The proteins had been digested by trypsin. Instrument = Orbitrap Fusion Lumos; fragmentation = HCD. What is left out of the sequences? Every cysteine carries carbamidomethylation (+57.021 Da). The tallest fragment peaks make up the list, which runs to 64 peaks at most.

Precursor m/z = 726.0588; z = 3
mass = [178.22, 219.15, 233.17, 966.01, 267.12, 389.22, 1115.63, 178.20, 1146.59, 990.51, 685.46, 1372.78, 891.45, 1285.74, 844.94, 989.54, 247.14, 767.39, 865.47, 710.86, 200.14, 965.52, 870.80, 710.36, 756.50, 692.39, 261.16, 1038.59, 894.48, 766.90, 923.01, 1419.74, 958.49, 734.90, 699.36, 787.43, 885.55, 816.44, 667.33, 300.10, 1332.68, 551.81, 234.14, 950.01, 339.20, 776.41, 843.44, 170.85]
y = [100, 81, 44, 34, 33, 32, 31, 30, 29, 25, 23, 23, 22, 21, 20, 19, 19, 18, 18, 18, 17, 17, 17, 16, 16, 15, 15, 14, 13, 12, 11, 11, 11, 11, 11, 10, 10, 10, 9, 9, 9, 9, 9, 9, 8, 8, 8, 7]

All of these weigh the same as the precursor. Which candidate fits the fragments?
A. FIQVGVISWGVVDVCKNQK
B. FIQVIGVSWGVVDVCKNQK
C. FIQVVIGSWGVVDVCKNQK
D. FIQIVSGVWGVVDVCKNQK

Option A. Matched b and y ion counts: 14 for A, 12 for B, 12 for C and 10 for D.

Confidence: 99%
What each peak is:
233.17	a2
261.16	b2
389.22	b3
710.36	y12^2+
766.90	y13^2+
776.41	y6
816.44	y14^2+
844.94	y15^2+
891.45	y7
894.48	b16^2+
950.01	y17-NH3^2+
958.49	y17^2+
990.51	y8
1146.59	y10
1285.74	b12
1332.68	y11